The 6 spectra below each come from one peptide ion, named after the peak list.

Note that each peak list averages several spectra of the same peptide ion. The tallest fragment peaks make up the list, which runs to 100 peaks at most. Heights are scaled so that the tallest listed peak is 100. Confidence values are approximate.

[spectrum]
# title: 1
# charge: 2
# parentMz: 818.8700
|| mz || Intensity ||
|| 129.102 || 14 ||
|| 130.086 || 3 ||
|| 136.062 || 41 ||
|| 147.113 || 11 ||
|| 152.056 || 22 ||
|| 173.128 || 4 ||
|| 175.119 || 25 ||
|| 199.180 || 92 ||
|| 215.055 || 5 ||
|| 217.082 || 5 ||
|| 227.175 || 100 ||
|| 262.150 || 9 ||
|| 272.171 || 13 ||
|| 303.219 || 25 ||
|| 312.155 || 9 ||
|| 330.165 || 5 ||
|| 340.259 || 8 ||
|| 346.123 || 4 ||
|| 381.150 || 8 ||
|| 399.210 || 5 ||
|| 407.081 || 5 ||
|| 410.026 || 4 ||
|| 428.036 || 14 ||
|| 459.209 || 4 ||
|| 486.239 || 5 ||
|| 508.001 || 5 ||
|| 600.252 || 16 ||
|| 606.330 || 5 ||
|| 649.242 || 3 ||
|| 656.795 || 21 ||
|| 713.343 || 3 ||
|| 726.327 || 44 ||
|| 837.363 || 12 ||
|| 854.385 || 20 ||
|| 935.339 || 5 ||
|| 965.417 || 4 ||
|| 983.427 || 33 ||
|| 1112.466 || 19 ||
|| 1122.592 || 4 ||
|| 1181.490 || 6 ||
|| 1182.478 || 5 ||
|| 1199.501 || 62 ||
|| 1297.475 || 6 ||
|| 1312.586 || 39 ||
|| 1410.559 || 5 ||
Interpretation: IIISEEQGS[+79.9663]NSHSR (confidence 0.95); IIISEEQGSNS[+79.9663]HSR (confidence 0.05)
The peaks do not settle the modification site.
Modified residues: phosphorylation on S9
Order not fixed by the main ion series: S4-N10
Explained peaks under the best match: 175.12 [y1 +R], 262.15 [y2 +S], 399.21 [y3 +H], 486.24 [y4 +S], 1297.48 [y11], 649.24 [y11^2], 1410.56 [y12 +I], 227.18 [b2 +II], 340.26 [b3 +I], 726.33 [y7-H3PO4], 854.39 [y8-H3PO4], 935.34 [y8-NH3], 983.43 [y9-H3PO4], 1112.47 [y10-H3PO4], 1199.50 [y11-H3PO4], 600.25 [y11-H3PO4^2], 1312.59 [y12-H3PO4], 656.80 [y12-H3PO4^2], 713.34 [y13-H3PO4^2], 199.18 [a2], 217.08 [internal SE], 312.16 [internal ISE-H2O], 330.17 [internal ISE], 346.12 [internal SEE], 459.21 [internal ISEE]

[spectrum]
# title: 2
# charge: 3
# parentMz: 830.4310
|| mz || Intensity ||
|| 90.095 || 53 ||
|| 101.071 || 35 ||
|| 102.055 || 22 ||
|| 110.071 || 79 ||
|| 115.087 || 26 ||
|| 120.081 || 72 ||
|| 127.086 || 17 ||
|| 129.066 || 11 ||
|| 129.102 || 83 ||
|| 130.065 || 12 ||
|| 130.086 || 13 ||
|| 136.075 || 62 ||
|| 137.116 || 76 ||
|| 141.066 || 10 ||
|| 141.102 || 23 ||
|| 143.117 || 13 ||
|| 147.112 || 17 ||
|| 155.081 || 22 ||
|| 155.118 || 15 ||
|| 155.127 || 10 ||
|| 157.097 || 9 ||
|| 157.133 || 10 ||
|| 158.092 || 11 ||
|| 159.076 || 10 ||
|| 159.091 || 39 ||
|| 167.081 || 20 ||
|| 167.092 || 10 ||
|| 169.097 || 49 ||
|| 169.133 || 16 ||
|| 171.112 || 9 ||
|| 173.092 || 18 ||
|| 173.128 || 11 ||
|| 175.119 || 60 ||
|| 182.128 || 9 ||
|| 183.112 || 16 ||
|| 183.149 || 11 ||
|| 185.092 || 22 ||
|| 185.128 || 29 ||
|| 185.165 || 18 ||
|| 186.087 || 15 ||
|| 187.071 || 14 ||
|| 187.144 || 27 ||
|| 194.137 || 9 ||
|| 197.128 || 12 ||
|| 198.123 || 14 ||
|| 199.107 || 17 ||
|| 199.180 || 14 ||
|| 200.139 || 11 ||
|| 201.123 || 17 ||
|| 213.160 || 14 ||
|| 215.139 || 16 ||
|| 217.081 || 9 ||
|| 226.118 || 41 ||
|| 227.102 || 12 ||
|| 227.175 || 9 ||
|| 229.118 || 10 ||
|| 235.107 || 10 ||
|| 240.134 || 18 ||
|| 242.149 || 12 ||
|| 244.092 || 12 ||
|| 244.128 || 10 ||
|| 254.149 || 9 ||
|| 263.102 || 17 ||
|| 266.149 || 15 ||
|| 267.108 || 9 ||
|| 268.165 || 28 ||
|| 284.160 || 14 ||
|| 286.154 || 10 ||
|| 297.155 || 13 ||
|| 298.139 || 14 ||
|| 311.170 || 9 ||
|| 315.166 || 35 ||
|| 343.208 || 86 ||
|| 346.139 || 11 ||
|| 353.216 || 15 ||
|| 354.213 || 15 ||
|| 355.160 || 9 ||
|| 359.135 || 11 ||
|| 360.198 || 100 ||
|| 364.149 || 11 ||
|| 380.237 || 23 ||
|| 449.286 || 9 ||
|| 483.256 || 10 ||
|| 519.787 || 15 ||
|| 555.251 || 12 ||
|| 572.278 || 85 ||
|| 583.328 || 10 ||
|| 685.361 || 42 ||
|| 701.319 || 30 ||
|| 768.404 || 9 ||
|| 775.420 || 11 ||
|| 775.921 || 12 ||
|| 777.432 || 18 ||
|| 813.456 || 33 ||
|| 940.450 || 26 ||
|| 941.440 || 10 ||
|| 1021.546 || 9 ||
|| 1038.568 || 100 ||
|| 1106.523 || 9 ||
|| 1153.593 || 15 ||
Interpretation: KADPAVWGDPSVLDPQKLPDGQR (confidence 0.99)
Modified residues: none
Order not fixed by the main ion series: K1-A2, P4-A5, V6-W7, G8-D9, P10-L13, P15-Q16, P19-D20, G21-Q22
Explained peaks: 175.12 [y1 +R], 360.20 [y3 +GQ], 572.28 [y5 +PD], 685.36 [y6 +L], 813.46 [y7 +K], 1038.57 [y9 +PQ], 519.79 [y9^2], 1153.59 [y10 +D], 775.42 [y14^2], 200.14 [b2 +KA], 315.17 [b3 +D], 483.26 [b5 +PA], 768.40 [b7 +VW], 940.45 [b9 +GD], 286.15 [y2-NH3], 555.25 [y5-NH3], 1021.55 [y9-NH3], 182.13 [b2-H2O], 183.11 [b2-NH3], 297.16 [b3-H2O], 298.14 [b3-NH3], 1106.52 [b11-H2O], 266.15 [internal PSV-H2O], 268.17 [internal PAV], 284.16 [internal PSV], 354.21 [internal PQK], 355.16 [internal ADPA], 359.14 [internal WGD], 101.07 [imm(Q)], 159.09 [imm(W)], 775.92 [y14^2 13C], 941.44 [b9 13C]

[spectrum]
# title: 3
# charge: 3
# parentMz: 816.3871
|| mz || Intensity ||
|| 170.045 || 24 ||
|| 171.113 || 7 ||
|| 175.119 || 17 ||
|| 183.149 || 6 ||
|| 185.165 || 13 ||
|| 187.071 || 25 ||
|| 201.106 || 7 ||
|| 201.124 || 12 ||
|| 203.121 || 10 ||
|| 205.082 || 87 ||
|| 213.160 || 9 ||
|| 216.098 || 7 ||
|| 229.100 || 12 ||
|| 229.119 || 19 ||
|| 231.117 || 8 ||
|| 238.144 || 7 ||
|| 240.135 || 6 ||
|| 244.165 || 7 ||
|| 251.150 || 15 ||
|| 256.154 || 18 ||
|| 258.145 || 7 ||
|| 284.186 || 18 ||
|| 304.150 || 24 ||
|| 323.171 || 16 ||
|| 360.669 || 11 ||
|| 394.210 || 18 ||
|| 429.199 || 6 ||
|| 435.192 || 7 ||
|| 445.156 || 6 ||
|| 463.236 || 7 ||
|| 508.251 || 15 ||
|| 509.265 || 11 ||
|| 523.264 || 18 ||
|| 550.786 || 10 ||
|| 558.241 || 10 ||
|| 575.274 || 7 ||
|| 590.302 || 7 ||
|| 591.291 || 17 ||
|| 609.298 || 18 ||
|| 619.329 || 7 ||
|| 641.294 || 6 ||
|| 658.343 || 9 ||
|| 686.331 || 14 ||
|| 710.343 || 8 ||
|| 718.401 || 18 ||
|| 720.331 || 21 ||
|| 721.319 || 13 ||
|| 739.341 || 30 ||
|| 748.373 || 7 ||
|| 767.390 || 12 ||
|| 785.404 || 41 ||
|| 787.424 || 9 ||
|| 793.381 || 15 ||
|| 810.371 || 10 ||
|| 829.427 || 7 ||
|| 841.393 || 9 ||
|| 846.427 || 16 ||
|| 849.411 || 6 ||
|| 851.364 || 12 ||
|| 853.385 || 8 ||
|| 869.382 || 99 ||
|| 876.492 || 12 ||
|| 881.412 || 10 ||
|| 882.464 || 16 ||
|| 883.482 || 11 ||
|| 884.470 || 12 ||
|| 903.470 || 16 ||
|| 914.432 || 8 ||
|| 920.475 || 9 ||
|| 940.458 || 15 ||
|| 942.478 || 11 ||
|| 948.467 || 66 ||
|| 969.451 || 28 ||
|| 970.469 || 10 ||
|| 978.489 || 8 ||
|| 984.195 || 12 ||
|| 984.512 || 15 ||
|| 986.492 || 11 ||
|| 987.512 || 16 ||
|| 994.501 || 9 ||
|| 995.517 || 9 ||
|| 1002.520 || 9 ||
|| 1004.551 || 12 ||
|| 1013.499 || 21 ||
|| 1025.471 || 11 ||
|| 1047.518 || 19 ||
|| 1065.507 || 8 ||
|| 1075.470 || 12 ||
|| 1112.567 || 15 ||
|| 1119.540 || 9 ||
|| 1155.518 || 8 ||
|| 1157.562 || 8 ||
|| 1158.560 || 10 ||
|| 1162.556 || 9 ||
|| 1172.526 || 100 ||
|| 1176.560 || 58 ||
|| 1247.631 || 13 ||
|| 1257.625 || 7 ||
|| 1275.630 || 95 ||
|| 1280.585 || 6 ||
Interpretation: IDAEEKVYPMVPPGAANTEMVGE (confidence 0.99)
Modified residues: none
Order not fixed by the main ion series: I1-D2, A3-E4, P13-E19, G22-E23
Explained peaks: 205.08 [y2 +GE], 304.15 [y3 +V], 435.19 [y4 +M], 1075.47 [y11], 1172.53 [y12 +P], 229.12 [b2 +ID], 429.20 [b4 +AE], 558.24 [b5 +E], 686.33 [b6 +K], 785.40 [b7 +V], 948.47 [b8 +Y], 523.26 [b9^2 +P], 1176.56 [b10 +M], 1275.63 [b11 +V], 187.07 [y2-H2O], 1065.51 [y20-H2O^2], 767.39 [b7-H2O], 1158.56 [b10-H2O], 1257.63 [b11-H2O], 201.12 [a2], 658.34 [a6], 920.48 [a8], 1247.63 [a11], 323.17 [internal PPGA], 394.21 [internal PPGAA], 445.16 [internal DAEE], 508.25 [internal PPGAAN]

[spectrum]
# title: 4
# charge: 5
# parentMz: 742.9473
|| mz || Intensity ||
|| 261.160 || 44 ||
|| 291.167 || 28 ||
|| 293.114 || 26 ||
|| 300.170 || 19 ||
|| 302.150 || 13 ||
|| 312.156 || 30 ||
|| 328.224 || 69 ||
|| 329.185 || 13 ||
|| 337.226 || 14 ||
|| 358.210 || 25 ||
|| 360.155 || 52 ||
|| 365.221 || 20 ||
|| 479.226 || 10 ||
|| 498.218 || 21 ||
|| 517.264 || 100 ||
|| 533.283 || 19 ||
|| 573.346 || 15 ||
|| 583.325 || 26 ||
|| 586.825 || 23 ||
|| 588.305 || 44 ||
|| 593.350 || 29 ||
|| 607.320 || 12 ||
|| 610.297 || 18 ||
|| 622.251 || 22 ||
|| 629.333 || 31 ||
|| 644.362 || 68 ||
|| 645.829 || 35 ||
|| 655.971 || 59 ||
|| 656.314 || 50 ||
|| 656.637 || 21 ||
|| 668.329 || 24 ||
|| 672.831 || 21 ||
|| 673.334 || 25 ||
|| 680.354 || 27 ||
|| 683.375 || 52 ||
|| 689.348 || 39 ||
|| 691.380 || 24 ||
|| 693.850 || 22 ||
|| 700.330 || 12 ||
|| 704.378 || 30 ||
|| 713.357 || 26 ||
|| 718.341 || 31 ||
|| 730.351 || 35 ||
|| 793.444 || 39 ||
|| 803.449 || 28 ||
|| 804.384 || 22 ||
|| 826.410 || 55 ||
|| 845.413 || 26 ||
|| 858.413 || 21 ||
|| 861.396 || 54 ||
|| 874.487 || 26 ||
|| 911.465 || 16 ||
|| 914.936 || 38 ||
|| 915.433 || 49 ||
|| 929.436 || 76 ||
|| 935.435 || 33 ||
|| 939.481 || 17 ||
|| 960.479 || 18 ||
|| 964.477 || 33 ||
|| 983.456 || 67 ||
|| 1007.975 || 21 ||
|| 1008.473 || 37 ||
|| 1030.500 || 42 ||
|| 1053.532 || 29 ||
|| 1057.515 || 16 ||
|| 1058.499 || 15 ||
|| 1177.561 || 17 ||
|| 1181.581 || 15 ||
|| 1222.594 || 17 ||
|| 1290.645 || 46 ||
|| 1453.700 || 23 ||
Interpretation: IFANPHLPGIDDYYEPFDFDYQNLHTAPEGSK (confidence 0.99)
Modified residues: none
Order not fixed by the main ion series: I1-F2, A3-H6, P8-D12, Y14-E15, P16-F17, D18-F19, P28-E29, G30-K32
Explained peaks: 291.17 [y3 +GSK], 517.26 [y5 +PE], 588.31 [y6 +A], 689.35 [y7 +T], 826.41 [y8 +H], 939.48 [y9 +L], 1053.53 [y10 +N], 1181.58 [y11 +Q], 672.83 [y12^2 +Y], 730.35 [y13^2 +D], 861.40 [y15^2 +DF], 983.46 [y17^2 +PF], 655.97 [y17^3], 261.16 [b2 +IF], 680.35 [b6], 793.44 [b7 +L], 1290.65 [b12], 645.83 [b12^2], 1453.70 [b13 +Y], 360.16 [internal PFD], 498.22 [internal PGIDD], 622.25 [internal PFDFD], 656.31 [y17^3 13C], 656.64 [y17^3 13C2], 673.33 [y12^2 13C]

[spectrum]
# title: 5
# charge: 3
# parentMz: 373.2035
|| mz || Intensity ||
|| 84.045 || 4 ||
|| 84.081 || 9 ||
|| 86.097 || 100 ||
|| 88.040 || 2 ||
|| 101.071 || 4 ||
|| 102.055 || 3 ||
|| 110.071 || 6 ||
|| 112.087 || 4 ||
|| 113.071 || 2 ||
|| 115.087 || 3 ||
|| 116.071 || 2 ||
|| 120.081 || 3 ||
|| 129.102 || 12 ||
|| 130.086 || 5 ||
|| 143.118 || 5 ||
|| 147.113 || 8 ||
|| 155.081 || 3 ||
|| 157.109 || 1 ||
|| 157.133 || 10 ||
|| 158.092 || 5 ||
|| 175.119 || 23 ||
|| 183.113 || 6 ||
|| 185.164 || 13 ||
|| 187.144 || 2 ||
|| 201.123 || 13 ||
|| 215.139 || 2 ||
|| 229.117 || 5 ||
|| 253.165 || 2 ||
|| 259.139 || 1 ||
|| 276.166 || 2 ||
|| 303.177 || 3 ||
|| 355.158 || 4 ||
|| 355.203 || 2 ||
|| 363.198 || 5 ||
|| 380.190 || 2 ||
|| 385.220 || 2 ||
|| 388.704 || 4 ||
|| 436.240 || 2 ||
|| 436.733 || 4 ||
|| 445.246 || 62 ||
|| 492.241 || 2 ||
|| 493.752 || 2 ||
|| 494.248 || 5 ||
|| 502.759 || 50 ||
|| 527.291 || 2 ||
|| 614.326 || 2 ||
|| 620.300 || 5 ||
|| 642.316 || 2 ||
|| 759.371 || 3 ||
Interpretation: IDIRQESTR (confidence 0.99)
Modified residues: none
Order not fixed by the main ion series: none
Explained peaks: 175.12 [y1 +R], 276.17 [y2 +T], 363.20 [y3 +S], 492.24 [y4 +E], 620.30 [y5 +Q], 388.70 [y6^2 +R], 445.25 [y7^2 +I], 502.76 [y8^2 +D], 229.12 [b2 +ID], 157.11 [y1-H2O], 158.09 [y1-NH3], 259.14 [y2-NH3], 759.37 [y6-NH3], 380.19 [y6-NH3^2], 436.24 [y7-H2O^2], 436.73 [y7-NH3^2], 493.75 [y8-H2O^2], 494.25 [y8-NH3^2], 201.12 [a2], 385.22 [internal DIR], 527.29 [internal IRQE], 84.05 [imm(E-H2O)], 86.10 [imm(L/I)], 88.04 [imm(D)], 101.07 [imm(Q)], 102.06 [imm(E)], 112.09 [imm(R-NH3)]

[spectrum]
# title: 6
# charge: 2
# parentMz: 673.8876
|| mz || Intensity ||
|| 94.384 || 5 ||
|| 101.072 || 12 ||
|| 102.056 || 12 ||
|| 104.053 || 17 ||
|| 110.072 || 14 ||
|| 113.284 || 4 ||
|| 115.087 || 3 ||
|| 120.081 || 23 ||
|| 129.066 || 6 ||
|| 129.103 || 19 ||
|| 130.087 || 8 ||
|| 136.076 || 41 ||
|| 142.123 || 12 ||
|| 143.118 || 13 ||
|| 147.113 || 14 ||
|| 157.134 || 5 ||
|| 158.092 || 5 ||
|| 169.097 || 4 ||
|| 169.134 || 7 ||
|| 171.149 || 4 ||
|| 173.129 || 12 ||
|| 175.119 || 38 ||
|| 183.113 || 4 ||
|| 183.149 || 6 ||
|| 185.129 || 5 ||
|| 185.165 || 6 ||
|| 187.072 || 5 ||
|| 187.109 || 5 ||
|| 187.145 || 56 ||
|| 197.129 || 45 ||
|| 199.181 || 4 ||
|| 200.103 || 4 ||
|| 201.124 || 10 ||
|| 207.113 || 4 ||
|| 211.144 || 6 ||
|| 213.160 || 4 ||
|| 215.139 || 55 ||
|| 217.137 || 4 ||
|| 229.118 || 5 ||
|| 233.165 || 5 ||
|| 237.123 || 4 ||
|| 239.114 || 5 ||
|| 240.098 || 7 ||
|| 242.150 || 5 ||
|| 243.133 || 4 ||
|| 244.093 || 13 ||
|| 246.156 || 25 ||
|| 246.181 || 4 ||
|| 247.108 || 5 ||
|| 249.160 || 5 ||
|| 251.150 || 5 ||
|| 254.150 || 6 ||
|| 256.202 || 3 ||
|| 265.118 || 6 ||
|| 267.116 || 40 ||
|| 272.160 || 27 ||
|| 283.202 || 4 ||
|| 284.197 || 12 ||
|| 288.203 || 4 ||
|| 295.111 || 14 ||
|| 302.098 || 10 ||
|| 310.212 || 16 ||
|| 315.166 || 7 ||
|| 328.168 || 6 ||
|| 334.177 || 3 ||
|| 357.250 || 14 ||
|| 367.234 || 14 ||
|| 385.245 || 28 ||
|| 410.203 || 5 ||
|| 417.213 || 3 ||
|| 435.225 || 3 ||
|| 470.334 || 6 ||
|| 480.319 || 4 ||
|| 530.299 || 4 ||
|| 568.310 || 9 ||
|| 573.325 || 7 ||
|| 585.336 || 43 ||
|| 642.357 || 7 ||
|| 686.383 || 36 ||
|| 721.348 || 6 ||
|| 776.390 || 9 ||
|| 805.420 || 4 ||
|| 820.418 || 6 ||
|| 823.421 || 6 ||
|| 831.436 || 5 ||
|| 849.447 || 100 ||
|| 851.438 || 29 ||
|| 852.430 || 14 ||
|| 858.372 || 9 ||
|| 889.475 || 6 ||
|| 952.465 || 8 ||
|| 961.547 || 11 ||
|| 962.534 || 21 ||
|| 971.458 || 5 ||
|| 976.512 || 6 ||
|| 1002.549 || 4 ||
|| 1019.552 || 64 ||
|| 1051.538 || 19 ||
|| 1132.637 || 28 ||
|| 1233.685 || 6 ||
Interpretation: ITLGIYTPLEAR (confidence 0.99)
Modified residues: none
Order not fixed by the main ion series: P8-E10
Explained peaks: 175.12 [y1 +R], 246.16 [y2 +A], 585.34 [y5 +PLE], 686.38 [y6 +T], 849.45 [y7 +Y], 962.53 [y8 +I], 1019.55 [y9 +G], 1132.64 [y10 +L], 1233.69 [y11 +T], 215.14 [b2 +IT], 385.25 [b4 +LG], 158.09 [y1-NH3], 568.31 [y5-NH3], 831.44 [y7-H2O], 197.13 [b2-H2O], 310.21 [b3-H2O], 367.23 [b4-H2O], 480.32 [b5-H2O], 187.15 [a2], 357.25 [a4], 183.15 [internal PL-CO], 211.14 [internal PL], 237.12 [internal YT-CO], 243.13 [internal LE], 247.11 [internal YT-H2O], 254.15 [internal TLG-H2O], 265.12 [internal YT], 272.16 [internal TLG], 284.20 [internal LGI], 334.18 [internal GIY], 435.23 [internal GIYT], 102.06 [imm(E)], 136.08 [imm(Y)]

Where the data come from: The analysed material came from Escherichia coli. Fragmentation technique: HCD.